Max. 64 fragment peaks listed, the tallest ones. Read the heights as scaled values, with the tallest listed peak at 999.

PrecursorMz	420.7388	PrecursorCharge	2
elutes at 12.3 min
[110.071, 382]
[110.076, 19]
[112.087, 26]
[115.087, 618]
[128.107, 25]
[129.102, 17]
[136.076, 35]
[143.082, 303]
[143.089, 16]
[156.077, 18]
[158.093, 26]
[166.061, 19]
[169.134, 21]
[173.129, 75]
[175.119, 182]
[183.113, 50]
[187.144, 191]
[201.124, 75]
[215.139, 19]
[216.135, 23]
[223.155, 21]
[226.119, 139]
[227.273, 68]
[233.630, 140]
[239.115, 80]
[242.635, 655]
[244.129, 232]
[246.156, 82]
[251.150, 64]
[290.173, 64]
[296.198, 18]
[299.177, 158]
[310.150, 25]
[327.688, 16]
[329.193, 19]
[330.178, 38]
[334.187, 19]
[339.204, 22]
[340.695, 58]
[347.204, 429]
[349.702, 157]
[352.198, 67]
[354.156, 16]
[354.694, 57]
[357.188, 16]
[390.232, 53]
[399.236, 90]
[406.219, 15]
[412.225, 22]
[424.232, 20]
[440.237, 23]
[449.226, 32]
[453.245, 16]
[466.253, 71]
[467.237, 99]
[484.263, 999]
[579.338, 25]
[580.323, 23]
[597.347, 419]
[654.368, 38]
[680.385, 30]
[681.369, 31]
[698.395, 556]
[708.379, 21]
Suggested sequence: AATIHTAR (leaning)
Measured neutral mass: 839.463 Da
Identified fragments:
175.119 → y1+
246.156 → y2+
347.204 → y3+
484.263 → y4+
242.635 → y4++
597.347 → y5+
299.177 → y5++
698.395 → y6+
349.702 → y6++
143.082 → b2+
244.129 → b3+
158.093 → y1-NH3+
329.193 → y3-H2O+
330.178 → y3-NH3+
466.253 → y4-H2O+
467.237 → y4-NH3+
233.630 → y4-H2O++
579.338 → y5-H2O+
580.323 → y5-NH3+
290.173 → y5-H2O++
680.385 → y6-H2O+
681.369 → y6-NH3+
340.695 → y6-H2O++
226.119 → b3-H2O+
339.204 → b4-H2O+
115.087 → a2+
216.135 → a3+
412.225 → p-NH3++
187.144 → int TI-CO
215.139 → int TI
223.155 → int IH-CO
239.115 → int HT
251.150 → int IH
310.150 → int HTA
334.187 → int TIH-H2O
352.198 → int TIH
453.245 → int TIHT
110.071 → imm. H
112.087 → imm. R-NH3

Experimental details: The digesting enzyme was trypsin. The fragments were produced by HCD.